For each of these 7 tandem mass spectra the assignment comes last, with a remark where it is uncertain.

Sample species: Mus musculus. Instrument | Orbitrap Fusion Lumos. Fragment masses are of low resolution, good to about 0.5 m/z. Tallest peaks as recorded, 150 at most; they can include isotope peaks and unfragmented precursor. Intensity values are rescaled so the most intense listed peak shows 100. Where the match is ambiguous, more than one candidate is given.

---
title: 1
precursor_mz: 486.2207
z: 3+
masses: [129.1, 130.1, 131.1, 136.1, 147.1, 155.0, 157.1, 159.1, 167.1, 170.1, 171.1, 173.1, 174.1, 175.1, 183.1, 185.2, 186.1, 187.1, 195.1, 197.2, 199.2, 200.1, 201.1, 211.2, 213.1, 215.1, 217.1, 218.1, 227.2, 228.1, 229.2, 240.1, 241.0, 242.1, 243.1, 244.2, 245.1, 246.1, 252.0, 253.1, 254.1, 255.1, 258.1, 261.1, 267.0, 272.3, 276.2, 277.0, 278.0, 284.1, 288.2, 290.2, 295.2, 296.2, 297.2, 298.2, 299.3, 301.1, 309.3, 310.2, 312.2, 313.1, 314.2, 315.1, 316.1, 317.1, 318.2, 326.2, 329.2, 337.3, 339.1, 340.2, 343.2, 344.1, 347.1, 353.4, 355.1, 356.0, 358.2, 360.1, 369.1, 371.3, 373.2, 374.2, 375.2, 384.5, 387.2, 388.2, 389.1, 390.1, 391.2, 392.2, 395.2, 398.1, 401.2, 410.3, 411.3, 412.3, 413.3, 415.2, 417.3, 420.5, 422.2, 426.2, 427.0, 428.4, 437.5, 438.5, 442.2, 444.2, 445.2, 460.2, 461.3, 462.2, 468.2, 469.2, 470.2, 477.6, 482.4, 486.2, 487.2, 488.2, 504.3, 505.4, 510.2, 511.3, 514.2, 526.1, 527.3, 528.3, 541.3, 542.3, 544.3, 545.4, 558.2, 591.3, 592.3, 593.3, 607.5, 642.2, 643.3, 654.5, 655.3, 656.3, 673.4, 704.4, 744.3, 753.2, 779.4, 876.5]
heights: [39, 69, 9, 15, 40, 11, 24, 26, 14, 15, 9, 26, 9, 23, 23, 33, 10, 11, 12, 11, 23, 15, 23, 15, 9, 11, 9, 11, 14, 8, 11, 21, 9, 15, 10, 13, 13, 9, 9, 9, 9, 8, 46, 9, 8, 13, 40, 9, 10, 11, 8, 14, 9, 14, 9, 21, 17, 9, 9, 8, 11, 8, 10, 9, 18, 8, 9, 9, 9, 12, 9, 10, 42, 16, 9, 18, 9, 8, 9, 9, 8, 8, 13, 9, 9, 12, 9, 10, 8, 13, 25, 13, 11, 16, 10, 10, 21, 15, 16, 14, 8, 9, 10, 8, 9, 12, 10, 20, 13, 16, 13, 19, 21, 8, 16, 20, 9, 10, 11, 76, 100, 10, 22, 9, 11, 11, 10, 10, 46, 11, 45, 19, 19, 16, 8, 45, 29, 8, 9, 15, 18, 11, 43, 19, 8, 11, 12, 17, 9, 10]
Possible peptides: {"RWS(+79.97)DQLSLDEK": "firm, 98%"}
Fragment matches: y1 147.1 | y2 276.2 | y3 391.2 | y4 504.3 | y5²⁺ 296.2 | y6 704.4 | b2 343.2 | b3 510.2 | b5 753.2 | b4-H3PO4 527.3 | a1 or y1-H2O 129.1 | y5 or b9²⁺ 591.3 | imm(W) 159.1 | y4 13C 505.4 | b4-H3PO4 13C 528.3

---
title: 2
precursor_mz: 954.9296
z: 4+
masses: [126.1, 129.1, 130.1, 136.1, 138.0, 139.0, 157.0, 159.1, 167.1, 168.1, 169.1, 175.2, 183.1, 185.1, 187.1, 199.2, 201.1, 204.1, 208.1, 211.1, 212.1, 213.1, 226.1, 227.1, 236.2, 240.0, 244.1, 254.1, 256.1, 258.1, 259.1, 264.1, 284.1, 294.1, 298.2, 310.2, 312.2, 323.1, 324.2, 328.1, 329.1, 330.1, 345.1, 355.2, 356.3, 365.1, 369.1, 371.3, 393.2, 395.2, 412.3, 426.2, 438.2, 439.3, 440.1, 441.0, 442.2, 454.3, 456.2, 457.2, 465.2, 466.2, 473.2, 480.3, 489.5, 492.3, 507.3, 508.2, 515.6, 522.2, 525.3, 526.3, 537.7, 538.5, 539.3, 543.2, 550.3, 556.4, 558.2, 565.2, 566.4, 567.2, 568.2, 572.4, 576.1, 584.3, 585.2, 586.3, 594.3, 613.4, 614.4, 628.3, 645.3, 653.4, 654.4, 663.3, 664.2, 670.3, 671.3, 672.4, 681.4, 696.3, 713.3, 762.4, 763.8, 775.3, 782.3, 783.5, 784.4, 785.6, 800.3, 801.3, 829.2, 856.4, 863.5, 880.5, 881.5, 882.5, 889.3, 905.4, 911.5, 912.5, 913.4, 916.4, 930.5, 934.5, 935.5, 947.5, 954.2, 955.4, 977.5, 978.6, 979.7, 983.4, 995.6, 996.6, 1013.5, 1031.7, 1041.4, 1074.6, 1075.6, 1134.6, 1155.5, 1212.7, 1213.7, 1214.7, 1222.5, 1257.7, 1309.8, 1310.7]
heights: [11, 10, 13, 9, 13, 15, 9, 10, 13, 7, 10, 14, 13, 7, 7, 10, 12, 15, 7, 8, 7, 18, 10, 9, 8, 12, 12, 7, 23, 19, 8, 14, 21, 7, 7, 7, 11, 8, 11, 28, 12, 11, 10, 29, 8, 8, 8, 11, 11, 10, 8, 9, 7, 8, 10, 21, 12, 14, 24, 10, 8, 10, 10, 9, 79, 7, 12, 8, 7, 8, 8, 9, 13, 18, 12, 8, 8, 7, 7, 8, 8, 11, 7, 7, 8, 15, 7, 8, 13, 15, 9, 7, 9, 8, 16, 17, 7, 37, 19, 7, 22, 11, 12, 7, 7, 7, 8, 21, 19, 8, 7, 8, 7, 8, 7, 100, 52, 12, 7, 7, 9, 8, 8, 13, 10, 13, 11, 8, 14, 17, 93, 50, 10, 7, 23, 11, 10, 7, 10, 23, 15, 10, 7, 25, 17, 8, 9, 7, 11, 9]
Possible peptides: no reliable match

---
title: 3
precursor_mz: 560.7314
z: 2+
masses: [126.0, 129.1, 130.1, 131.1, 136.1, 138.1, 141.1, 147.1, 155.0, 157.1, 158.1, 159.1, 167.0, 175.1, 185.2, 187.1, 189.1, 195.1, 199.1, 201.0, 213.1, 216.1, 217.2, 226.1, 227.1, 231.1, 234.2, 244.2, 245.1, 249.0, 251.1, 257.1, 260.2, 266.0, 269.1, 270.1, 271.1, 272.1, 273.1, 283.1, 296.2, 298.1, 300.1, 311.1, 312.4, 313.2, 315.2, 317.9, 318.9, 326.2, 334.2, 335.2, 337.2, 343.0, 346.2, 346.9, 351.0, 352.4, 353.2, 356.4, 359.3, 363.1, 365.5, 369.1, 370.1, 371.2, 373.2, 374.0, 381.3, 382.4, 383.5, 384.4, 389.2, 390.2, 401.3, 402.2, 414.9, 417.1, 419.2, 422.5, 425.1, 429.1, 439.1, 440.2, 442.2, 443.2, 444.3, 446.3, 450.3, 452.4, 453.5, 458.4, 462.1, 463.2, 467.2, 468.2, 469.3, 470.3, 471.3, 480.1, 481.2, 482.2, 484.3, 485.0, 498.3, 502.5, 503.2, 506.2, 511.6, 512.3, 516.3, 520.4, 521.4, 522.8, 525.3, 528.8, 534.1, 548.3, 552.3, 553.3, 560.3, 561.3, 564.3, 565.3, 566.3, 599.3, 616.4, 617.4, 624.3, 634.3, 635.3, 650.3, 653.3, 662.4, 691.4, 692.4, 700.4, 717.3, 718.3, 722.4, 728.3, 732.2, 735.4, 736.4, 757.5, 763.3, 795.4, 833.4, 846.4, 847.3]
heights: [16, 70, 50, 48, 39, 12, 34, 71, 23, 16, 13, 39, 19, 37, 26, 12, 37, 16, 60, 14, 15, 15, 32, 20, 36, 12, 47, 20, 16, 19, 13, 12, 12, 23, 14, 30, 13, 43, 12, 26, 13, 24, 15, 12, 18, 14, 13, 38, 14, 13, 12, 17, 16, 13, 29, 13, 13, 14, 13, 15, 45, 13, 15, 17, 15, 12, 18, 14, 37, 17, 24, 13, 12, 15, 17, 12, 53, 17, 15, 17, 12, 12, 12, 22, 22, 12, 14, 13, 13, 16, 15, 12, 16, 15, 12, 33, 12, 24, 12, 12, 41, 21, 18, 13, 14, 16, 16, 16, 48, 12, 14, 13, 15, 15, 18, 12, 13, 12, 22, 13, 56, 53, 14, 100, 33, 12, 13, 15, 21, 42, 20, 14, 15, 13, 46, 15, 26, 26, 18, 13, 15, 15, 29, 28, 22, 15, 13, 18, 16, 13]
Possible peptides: {"ASETS(+79.97)PSFSK": "good, 95%"}
Fragment matches: y1 147.1 | y2 234.2 | y3 381.3 | y4 468.2 | y5 565.3 | y7 833.4 | b2 159.1 | b4 389.2 | b6 653.3 | y1-H2O 129.1 | y6-H3PO4 634.3 | y7-H3PO4 735.4 | b2-H2O 141.1 | parent-H3PO4²⁺ 511.6 | y4 13C 469.3 | y5 13C 566.3 | y6-H3PO4 13C 635.3

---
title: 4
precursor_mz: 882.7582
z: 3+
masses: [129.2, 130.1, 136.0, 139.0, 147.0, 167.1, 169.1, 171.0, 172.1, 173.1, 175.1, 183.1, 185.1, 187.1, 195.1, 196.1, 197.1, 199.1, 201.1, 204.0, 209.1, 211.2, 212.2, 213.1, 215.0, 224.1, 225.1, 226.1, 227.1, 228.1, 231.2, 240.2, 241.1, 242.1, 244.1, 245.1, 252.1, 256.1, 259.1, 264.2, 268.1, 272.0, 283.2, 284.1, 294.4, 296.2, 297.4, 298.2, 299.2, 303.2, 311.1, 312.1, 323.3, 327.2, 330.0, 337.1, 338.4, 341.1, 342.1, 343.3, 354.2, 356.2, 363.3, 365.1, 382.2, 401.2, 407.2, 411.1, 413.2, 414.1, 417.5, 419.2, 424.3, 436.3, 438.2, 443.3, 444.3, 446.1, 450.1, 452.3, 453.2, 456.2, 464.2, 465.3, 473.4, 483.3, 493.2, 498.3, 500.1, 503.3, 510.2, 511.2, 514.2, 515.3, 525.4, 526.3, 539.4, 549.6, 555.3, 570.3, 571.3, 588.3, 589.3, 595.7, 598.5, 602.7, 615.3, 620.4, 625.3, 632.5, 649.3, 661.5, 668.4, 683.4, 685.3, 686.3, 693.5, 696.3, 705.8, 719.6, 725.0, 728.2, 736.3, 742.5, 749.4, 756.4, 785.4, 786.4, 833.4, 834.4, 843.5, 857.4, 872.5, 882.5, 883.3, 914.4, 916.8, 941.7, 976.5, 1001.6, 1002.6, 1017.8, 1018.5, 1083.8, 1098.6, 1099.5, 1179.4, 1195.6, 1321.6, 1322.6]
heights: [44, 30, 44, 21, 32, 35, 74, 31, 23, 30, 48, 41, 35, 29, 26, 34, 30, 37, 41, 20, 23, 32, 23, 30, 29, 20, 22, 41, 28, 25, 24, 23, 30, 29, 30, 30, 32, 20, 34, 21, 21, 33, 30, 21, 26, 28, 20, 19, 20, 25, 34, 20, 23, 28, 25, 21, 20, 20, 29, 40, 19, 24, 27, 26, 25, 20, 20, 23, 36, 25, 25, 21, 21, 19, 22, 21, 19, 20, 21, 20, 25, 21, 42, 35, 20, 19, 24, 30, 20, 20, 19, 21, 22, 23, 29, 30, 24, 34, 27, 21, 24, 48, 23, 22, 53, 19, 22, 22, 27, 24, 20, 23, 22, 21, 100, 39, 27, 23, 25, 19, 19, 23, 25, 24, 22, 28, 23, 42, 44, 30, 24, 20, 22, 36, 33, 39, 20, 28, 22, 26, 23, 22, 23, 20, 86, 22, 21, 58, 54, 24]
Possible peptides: {"GGGASSPAPVVFTVGS(+79.97)PPSGATPPQSTR": "fair, 75%", "GGGASS(+79.97)PAPVVFTVGSPPSGATPPQSTR": "speculative, 15%"}
Fragment matches for the leading candidate: y1 175.1 | y3 363.3 | y5 588.3 | y6 685.3 | y6²⁺ 343.3 | y7 786.4 | y8 857.4 | y9 914.4 | y10 1001.6 | y11 1098.6 | y12 1195.6 | y12²⁺ 598.5 | b5 330.0 | b7 514.2 | y5-H2O 570.3 | y5-NH3 571.3 | b4-H2O 225.1 | y5 13C 589.3 | y6 13C 686.3 | y11 13C 1099.5

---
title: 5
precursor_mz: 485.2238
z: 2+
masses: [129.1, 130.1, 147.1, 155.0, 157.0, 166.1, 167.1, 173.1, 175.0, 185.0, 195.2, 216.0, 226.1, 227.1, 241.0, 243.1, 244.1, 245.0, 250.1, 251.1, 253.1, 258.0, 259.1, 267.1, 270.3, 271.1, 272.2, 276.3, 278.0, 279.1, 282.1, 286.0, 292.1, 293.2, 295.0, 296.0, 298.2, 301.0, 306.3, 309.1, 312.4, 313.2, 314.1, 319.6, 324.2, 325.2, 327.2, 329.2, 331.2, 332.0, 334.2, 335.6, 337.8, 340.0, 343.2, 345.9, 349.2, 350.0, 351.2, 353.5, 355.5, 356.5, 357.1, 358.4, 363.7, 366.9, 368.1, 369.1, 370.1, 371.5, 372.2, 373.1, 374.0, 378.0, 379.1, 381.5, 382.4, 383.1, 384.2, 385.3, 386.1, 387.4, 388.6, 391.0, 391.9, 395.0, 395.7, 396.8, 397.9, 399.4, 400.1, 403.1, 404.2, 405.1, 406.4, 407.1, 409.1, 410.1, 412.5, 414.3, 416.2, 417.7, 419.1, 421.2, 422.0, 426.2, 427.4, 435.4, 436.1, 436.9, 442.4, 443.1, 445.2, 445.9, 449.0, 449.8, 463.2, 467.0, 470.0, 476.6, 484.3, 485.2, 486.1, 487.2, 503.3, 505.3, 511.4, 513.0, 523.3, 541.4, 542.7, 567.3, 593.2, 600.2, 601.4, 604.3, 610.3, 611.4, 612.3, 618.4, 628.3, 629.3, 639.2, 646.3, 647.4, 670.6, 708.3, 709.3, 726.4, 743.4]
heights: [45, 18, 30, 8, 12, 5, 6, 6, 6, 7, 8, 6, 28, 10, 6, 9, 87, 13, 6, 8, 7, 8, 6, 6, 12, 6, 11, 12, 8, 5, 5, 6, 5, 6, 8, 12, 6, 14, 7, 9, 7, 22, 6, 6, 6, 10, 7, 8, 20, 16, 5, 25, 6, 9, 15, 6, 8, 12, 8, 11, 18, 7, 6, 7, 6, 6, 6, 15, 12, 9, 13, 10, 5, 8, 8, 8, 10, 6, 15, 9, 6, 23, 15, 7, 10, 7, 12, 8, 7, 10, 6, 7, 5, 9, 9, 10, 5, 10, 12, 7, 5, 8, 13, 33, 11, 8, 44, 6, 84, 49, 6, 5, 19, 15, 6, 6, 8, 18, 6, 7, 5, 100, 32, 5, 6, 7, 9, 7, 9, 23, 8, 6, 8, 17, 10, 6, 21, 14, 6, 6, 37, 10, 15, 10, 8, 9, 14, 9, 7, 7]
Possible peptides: {"RS(+79.97)SVESPK": "firm, 98%"}
Fragment matches: y1 147.1 | y2 244.1 | y3 331.2 | y6 646.3 | b2 324.2 | b5 639.2 | b6 726.4 | b2-H3PO4 226.1 | b6-H3PO4 628.3 | a1 129.1 | a2 296.0 | b3-H3PO4 or y3-H2O 313.2 | parent-H3PO4²⁺ 436.1 | b6-H3PO4 13C 629.3

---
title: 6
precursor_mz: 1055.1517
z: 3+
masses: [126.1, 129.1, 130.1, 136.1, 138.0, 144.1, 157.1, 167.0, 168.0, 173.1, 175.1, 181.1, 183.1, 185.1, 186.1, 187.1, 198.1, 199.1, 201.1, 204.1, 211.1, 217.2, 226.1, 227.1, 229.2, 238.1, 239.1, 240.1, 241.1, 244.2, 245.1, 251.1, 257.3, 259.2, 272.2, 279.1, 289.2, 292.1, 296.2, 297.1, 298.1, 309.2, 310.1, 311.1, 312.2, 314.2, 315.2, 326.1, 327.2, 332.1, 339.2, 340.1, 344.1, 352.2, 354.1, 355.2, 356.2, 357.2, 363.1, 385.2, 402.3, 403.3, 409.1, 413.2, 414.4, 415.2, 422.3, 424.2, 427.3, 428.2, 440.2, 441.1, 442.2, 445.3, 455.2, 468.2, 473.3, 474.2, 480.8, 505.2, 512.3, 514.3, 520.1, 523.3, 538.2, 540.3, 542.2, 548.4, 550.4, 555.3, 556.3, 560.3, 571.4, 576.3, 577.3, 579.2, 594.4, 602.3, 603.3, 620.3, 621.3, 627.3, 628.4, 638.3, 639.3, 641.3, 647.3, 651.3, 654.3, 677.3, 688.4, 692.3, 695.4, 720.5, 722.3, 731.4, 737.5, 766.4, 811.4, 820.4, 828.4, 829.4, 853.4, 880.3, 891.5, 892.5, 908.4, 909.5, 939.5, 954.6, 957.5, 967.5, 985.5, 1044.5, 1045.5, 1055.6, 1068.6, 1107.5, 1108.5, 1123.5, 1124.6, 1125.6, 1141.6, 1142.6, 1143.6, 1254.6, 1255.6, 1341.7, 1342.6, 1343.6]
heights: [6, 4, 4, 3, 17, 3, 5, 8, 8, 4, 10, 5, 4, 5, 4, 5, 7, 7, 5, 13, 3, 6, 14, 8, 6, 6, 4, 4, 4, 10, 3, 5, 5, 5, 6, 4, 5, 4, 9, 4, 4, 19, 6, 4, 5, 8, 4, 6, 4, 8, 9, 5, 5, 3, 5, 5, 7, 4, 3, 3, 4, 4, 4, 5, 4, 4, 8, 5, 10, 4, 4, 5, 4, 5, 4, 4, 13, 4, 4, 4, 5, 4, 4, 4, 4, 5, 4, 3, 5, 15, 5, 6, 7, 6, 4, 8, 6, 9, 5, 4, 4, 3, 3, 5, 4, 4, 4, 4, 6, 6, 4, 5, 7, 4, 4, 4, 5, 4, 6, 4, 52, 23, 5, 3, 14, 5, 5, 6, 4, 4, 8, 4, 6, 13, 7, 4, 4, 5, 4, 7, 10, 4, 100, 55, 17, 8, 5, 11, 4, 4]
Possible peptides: {"ATT(+79.97)PQLTDVSEDLDQQSLPSEPEEALNR": "fair, 75%", "AT(+79.97)TPQLTDVSEDLDQQSLPSEPEEALNR": "speculative, 25%"}
Fragment matches for the leading candidate: y1 175.1 | y2 289.2 | y3 402.3 | y4 473.3 | y5 602.3 | y6 731.4 | y7 828.4 | y8 957.5 | y9 1044.5 | y10 1141.6 | y11 1254.6 | y12 1341.7 | b2 173.1 | b3 354.1 | b4²⁺ 226.1 | b5 579.2 | b6 692.3 | b8 908.4 | y8-H2O 939.5 | y10-H2O 1123.5 | y10-NH3 1124.6 | b6-H3PO4 594.4 | b7-H3PO4 695.4 | b9-H3PO4 909.5 | a3 326.1 | y4 13C 474.2 | y7 13C 829.4 | y9 13C 1045.5 | y10 13C 1142.6 | y11 13C 1255.6 | y12 13C 1342.6

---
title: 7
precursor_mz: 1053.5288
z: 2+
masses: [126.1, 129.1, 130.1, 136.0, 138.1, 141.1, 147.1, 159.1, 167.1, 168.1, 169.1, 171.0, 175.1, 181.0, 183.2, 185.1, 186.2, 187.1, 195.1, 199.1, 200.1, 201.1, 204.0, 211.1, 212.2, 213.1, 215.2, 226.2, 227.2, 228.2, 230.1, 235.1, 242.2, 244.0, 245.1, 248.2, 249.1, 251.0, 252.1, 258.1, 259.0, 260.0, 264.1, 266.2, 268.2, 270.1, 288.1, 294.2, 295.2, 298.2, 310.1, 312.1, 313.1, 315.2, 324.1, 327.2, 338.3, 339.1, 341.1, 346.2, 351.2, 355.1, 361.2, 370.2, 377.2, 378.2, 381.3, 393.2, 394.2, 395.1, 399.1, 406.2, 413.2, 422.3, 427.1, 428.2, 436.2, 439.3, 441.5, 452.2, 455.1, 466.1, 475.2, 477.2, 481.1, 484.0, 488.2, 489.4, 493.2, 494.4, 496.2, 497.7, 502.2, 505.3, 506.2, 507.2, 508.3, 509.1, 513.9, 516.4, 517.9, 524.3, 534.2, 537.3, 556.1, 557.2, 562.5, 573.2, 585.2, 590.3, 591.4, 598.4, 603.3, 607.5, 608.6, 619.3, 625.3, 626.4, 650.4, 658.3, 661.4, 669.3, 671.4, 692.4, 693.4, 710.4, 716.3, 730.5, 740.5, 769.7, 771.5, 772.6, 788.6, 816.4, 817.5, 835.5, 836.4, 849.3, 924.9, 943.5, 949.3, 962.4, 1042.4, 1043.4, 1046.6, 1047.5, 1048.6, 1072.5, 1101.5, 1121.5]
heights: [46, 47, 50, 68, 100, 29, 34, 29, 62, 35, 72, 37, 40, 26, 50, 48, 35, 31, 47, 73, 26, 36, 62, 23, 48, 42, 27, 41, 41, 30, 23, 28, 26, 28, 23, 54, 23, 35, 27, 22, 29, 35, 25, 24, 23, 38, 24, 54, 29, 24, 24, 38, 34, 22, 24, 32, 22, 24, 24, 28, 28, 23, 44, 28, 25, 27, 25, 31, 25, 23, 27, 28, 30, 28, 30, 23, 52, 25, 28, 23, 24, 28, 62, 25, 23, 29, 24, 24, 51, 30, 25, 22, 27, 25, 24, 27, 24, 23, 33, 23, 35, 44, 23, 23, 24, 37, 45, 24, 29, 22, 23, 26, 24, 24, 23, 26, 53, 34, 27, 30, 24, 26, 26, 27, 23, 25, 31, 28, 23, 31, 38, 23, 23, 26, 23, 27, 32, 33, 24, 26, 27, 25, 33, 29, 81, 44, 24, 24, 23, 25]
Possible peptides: {"TPAPS(+79.97)PQTSLPNPITYLTK": "good, 85%", "TPAPSPQTS(+79.97)LPNPITYLTK": "speculative, 5%", "TPAPSPQT(+79.97)SLPNPITYLTK": "speculative, 5%"}
Fragment matches for the leading candidate: y1 147.1 | y2 248.2 | y3 361.2 | y4 524.3 | y5 625.3 | y7 835.5 | y9 1046.6 | b2 199.1 | b3 270.1 | b5 534.2 | y1-H2O 129.1 | b2-H2O 181.0 | b5-H3PO4 436.2 | b7-H3PO4 661.4 | b9-H3PO4 849.3 | a3 242.2 | a6 603.3 | imm(Y) 136.0 | y9 13C 1047.5